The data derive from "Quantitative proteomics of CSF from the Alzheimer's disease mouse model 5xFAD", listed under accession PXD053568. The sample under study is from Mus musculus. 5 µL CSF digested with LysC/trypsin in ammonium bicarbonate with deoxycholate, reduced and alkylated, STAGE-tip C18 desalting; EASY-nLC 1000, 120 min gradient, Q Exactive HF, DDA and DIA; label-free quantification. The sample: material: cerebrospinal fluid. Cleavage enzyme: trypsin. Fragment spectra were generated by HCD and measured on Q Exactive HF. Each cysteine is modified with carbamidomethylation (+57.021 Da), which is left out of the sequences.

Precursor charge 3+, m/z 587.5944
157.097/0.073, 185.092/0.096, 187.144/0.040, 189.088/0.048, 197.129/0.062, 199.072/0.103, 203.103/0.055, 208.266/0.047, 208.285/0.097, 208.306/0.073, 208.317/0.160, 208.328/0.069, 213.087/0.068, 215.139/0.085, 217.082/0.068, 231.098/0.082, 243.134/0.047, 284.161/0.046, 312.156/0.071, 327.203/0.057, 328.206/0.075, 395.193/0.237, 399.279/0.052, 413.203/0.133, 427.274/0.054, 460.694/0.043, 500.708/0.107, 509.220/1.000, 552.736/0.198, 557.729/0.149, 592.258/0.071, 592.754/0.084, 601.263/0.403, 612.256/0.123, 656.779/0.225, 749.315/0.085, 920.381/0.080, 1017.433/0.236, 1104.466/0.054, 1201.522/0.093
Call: ESLTEPSPGNHNYCR
Probability: 99%
Mods: only the fixed ones | Molecular formula: C72H109N23O27S | Calculated monoisotopic mass: 1759.7584 Da | Precursor error: +1.7 ppm | Explained intensity: 76% | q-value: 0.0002 | Protein: Phosphoinositide-3-kinase-interacting protein 1 (Pik3ip1, Q7TMJ8) | Location: 57-71 | Taxon: Mus musculus | Neutral mass: 1759.761 Da | Residues whose order the peaks leave open: E1-S2, L3-E5, G9-N10, N12-R15
Annotation: y_4 = 612.256, y_5 = 749.315, y_7 = 920.381, y_7++ = 460.694, y_8 = 1017.433, y_8++ = 509.220, y_9 = 1104.466, y_9++ = 552.736, y_10 = 1201.522, y_10++ = 601.263, b_2 = 217.082, y_8-NH3++ = 500.708, y_10-H2O++ = 592.258, y_10-NH3++ = 592.754, y_11-H2O++ = 656.779, b_2-H2O = 199.072, b_3-H2O = 312.156, b_4-H2O = 413.203, a_2 = 189.088, internal PS-CO = 157.097, internal PS = 185.092, internal LT-CO = 187.144, internal LT-H2O = 197.129, internal TE-CO = 203.103, internal TE-H2O = 213.087, internal LT = 215.139, internal TE = 231.098